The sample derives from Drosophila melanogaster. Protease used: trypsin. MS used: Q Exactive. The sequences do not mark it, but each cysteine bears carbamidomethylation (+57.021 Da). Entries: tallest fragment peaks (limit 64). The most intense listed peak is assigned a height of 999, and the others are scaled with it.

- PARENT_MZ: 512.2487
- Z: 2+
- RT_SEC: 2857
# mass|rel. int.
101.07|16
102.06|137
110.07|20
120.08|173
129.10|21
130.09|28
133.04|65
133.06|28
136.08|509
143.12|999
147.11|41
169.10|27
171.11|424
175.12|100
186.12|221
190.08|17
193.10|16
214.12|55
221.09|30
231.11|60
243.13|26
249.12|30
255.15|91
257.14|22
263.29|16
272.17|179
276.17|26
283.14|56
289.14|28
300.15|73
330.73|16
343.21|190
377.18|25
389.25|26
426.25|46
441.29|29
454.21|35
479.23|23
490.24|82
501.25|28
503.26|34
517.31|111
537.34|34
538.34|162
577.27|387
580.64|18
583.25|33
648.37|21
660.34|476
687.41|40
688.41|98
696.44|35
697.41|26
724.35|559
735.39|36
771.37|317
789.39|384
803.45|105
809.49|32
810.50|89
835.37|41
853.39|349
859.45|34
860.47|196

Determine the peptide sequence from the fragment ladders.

Precursor at m/z 512.2487 and 2+, hence neutral mass 1022.483 Da.

y series from the C-terminal end, starting value H2O + H+ (19.018):
y1 175.12: +156.10 = R
y2 272.17: +97.05 = P
y3 343.21: +71.04 = A
y4 490.24: +147.03 = M(+15.99)
y5 577.27: +87.03 = S
y6 724.35: +147.08 = F
y7 853.39: +129.04 = E
Last y ion to MH+: 170.10 = possibly A + V, or G + L/I (order not shown)

We read the b series from the N-terminus, starting from a proton (1.007):
b2 171.11: +170.10 = possibly A + V, or G + L/I (order not shown)
b3 300.15: +129.04 = E

Together the steps give <170.10>EFSM[+15.9949]APR, with each open stretch written as its mass.

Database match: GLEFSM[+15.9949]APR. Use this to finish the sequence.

Gap 170.10 -> GL (170.106)
Peptide mass: 1022.486 Da (calculated).

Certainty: near certain, 99%
Fragment annotation: 102.06 is imm. E, 120.08 is imm. F, 143.12 is a2, 169.10 is internal-AP, 171.11 is b2, 175.12 is y1, 243.13 is internal-LE, 255.15 is y2-NH3, 257.14 is y5-CH4SO^2, 272.17 is y2, 289.14 is y5^2, 300.15 is b3, 343.21 is y3, 426.25 is y4-CH4SO, 490.24 is y4, 577.27 is y5, 660.34 is y6-CH4SO, 724.35 is y6, 789.39 is y7-CH4SO, 835.37 is y7-H2O, 853.39 is y7